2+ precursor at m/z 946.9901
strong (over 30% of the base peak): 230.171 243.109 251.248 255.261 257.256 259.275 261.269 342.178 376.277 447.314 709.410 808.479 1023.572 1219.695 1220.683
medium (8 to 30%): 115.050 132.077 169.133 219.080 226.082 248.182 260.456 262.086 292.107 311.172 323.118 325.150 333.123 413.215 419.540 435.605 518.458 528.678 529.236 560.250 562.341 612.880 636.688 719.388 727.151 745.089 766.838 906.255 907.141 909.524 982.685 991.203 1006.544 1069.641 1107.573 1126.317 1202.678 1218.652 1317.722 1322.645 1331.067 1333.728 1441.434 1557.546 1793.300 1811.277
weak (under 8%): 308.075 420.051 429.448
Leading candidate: NQVAM(ox)NPVNTVFDAK(tmt) (confidence 99%)
Modifications: oxidation on M5 and a TMT 6/10/11-plex tag on K15; Elemental formula: C79[13C]4H134N21[15N]O26S; Cleavages seen: 12 of 14; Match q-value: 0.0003
Peak annotations:
376.277  y1
447.314  y2
562.341  y3
709.410  y4
808.479  y5
909.524  y6
1023.572  y7
1219.695  y9
1333.728  y10
243.109  b2
342.178  b3
413.215  b4
560.250  b5
1006.544  y7-NH3
226.082  b2-NH3
325.150  b3-NH3
219.080  int. AM(ox)
262.086  int. M(ox)N
311.172  int. NPV
333.123  int. AM(ox)N
230.171  tag ion

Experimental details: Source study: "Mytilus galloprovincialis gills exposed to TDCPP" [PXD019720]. This one is from Mytilus galloprovincialis. The sample: run type: fraction series; material: gills; mixed conditions: control, solvent control (acetone) and TDCPP 10 µg/L at 7 and 28 days; extract: high pH reversed-phase peptide fraction; fraction: fraction 4. Digestion protease: trypsin. Acquisition was done on LTQ Orbitrap Elite.